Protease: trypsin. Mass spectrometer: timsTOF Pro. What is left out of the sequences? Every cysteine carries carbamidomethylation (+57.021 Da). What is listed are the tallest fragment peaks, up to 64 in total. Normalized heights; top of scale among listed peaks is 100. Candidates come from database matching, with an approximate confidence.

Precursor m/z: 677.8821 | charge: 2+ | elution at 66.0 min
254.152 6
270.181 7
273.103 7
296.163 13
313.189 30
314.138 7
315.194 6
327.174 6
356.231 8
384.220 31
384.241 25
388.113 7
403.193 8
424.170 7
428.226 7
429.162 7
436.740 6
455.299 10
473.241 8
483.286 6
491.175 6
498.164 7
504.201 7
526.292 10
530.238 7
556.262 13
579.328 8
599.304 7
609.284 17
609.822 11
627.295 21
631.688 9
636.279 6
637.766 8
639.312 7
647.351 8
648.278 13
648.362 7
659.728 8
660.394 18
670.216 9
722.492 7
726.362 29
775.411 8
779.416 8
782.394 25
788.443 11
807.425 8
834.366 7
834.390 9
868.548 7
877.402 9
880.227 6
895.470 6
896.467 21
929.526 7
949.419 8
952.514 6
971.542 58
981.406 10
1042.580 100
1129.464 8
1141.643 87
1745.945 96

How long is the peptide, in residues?
Number of residues: 13.

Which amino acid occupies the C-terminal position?
K = lysine.

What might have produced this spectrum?
NVVAVPDITEAVK
P(correct): 0.99

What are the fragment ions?
| m/z | ion |
|---|---|
| 270.181 | int(VVA) |
| 296.163 | b3-NH3 |
| 313.189 | b3 |
| 356.231 | a4 |
| 384.220 | b4 |
| 428.226 | y8-NH3^2 |
| 436.740 | y8^2 |
| 455.299 | a5 |
| 483.286 | b5 |
| 556.262 | int(PDITE) |
| 627.295 | int(PDITEA) |
| 660.394 | y6 |
| 775.411 | y7 |
| 971.542 | y9 |
| 1042.580 | y10 |
| 1141.643 | y11 |

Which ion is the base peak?
That peak, m/z 1042.580, is y10: the last 10 residues (AVPDITEAVK), charge 1+.

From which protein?
Glycerol-3-phosphate dehydrogenase [NAD(+)] (gpd1c, A0A8D0AR34, Sander lucioperca), residues 75 to 87.

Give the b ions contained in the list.
b3, b4 and b5.